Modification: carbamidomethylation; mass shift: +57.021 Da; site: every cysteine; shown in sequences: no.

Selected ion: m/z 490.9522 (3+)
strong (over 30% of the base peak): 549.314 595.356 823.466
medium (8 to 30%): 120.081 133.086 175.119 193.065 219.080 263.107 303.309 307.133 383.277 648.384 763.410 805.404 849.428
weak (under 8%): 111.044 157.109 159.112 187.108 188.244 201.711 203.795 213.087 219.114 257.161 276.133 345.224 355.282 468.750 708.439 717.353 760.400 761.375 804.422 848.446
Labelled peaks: [(549.314, "y5"), (823.466, "b7"), (595.356, "b5"), (383.277, "b3"), (648.384, "y6"), (120.081, "imm. F"), (763.410, "y7"), (175.119, "y1"), (355.282, "a3"), (276.133, "int(GFA)"), (345.224, "y3"), (213.087, "int(PD)"), (257.161, "y2-17"), (708.439, "b6"), (219.114, "int(FA)"), (157.109, "y1-18")]
Best hit: RIIPDIDVGFAVR
Probability correct: 99%
Calculated monoisotopic mass: 1469.8354 Da; Intensity explained: 65%; Bond coverage: 7 of 12; Precursor neutral mass: 1469.835 Da; Residues whose order the peaks leave open: R1-I3, P4-D5, G9-F10, A11-V12

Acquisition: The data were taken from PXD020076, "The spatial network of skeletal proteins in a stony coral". The sample originates from Stylophora pistillata. Sample details: material: skeleton (cleaned skeletal powder); treatment: BS3 cross-linking; extract: EDTA-soluble skeletal organic matrix. Enzymatic digestion was performed using trypsin. Mass spectrometer: Q Exactive HF.